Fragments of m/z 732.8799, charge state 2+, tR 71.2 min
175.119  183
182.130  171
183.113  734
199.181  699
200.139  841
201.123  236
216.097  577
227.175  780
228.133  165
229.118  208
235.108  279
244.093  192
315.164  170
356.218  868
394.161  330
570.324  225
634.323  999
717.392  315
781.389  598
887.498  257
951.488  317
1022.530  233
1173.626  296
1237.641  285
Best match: QVSQAGIFPDM(ox)KK
ID confidence: 0.70
Assigned peaks:
175.119  183 ?
182.130  171 ?
183.113  734 ?
199.181  699 ?
200.139  841 a2
201.123  236 ?
216.097  577 ?
227.175  780 ?
228.133  165 b2
229.118  208 ?
235.108  279 ?
244.093  192 ?
315.164  170 b3
356.218  868 ?
394.161  330 ?
570.324  225 y5-CH4SO
634.323  999 y5
717.392  315 y6-CH4SO
781.389  598 y6
887.498  257 y8-CH4SO
951.488  317 y8
1022.530  233 y9
1173.626  296 y11-CH4SO
1237.641  285 y11

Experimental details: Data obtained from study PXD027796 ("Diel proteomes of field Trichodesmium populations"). Sample conditions: organism: Trichodesmium; material: colonies of mixed morphology; setting: open ocean surface, subtropical Atlantic; extract: SDS protein extract, tryptic digest. Proteins were proteolysed with trypsin. The peptides were measured on Q Exactive HF.